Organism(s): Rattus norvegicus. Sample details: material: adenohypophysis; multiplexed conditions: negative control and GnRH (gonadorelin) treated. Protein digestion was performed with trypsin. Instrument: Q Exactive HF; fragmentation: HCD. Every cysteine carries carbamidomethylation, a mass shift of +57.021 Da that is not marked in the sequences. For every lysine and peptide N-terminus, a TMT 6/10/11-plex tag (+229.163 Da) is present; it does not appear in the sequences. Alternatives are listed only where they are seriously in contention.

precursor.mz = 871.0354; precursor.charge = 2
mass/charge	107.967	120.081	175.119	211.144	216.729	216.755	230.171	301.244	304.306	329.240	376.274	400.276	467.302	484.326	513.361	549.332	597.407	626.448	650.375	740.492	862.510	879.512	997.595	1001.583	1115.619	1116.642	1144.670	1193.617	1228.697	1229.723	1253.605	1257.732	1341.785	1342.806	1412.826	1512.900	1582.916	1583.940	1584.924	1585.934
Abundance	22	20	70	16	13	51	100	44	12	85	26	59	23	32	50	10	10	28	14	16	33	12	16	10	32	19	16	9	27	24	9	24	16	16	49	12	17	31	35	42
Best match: VALLNEQFLPLVR
Estimated confidence: 0.99
Monoisotopic mass: 1740.0501 Da | Error: +3.5 ppm | Share of listed intensity explained: 67% | Bond coverage: 9 of 12 | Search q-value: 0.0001 | From protein: HEAT repeat-containing protein 1 (Heatr1, M0R3U0) | Residues: 418-430 | Neutral mass: 1740.056 Da
Peak labels: 120.081 immonium F, 175.119 y1, 211.144 LP internal, 230.171 tag ion, 301.244 a1, 329.240 b1, 400.276 b2, 467.302 y4-NH3, 484.326 y4, 513.361 b3, 597.407 y5, 626.448 b4, 740.492 b5, 862.510 precursor-NH3^2, 997.595 b7, 1001.583 y8, 1115.619 y9, 1144.670 b8, 1228.697 y10, 1257.732 b9, 1341.785 y11, 1412.826 y12